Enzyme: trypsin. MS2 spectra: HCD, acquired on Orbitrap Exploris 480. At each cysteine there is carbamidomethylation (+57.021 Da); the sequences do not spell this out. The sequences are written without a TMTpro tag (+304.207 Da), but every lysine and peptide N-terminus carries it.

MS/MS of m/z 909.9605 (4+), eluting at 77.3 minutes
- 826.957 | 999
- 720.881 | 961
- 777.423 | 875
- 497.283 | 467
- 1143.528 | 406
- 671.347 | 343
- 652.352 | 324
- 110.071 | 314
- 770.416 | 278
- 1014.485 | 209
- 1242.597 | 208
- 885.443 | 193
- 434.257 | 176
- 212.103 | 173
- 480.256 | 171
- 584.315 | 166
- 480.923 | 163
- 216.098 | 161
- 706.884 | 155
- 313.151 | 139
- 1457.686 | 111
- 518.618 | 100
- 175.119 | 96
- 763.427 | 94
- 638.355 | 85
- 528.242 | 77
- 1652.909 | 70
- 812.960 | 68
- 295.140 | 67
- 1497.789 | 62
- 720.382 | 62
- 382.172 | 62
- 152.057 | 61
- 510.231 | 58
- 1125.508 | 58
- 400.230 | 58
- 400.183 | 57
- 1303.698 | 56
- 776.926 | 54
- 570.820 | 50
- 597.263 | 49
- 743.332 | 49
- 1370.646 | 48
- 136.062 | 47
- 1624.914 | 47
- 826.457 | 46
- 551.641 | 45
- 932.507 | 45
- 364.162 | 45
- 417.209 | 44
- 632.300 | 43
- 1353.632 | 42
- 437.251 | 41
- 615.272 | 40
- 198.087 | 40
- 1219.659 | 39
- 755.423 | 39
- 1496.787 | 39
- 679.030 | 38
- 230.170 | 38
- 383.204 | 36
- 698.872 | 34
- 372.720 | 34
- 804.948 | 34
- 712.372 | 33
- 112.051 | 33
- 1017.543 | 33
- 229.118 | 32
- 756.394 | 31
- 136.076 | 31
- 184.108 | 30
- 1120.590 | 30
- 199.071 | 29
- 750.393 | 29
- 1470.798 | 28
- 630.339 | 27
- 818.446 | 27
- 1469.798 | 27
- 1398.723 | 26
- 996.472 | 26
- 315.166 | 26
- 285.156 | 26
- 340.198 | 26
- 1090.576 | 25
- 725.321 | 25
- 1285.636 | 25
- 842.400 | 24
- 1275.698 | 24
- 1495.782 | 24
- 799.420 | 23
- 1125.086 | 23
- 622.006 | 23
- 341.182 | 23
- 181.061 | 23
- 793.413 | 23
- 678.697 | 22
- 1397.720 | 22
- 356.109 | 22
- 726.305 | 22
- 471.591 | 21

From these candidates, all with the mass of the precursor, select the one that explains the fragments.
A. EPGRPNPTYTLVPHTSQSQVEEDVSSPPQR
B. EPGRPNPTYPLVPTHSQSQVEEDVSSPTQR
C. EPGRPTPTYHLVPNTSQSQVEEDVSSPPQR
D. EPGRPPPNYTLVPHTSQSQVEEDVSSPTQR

Choice C, EPGRPTPTYHLVPNTSQSQVEEDVSSPPQR. b and y ions that find a matching peak: 18 for A, 4 for B, 28 for C and 3 for D.

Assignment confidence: 0.99
Ion assignments:
m/z 175.119: y(1)
m/z 400.230: y(3)
m/z 497.283: y(4)
m/z 584.315: y(5)
m/z 671.347: y(6)
m/z 770.416: y(7)
m/z 885.443: y(8)
m/z 1014.485: y(9)
m/z 1143.528: y(10)
m/z 1242.597: y(11)
m/z 1370.646: y(12)
m/z 1457.686: y(13)
m/z 434.257: b(1)
m/z 372.720: b(4)++
m/z 570.820: b(8)++
m/z 1303.698: b(9)
m/z 652.352: b(9)++
m/z 720.881: b(10)++
m/z 480.923: b(10)+++
m/z 777.423: b(11)++
m/z 518.618: b(11)+++
m/z 1652.909: b(12)
m/z 826.957: b(12)++
m/z 551.641: b(12)+++
m/z 932.507: b(14)++
m/z 622.006: b(14)+++
m/z 1090.576: b(17)++
m/z 756.394: b(18)+++
m/z 383.204: y(3)-NH3
m/z 480.256: y(4)-NH3
m/z 996.472: y(9)-H2O
m/z 1125.508: y(10)-H2O
m/z 1353.632: y(12)-NH3
m/z 712.372: b(10)-NH3++
m/z 818.446: b(12)-NH3++
m/z 1017.543: b(16)-H2O++
m/z 1125.086: b(18)-H2O++
m/z 1275.698: a(9)
m/z 1624.914: a(12)
m/z 184.108: internal PN-CO
m/z 198.087: internal NT-H2O
m/z 212.103: internal PN
m/z 216.098: internal NT
m/z 229.118: internal VE
m/z 295.140: internal PNT-H2O
m/z 313.151: internal PNT
m/z 315.166: internal SQV
m/z 400.183: internal PNTS
m/z 528.242: internal PNTSQ
m/z 615.272: internal PNTSQS
m/z 110.071: imm(H)
m/z 136.076: imm(Y)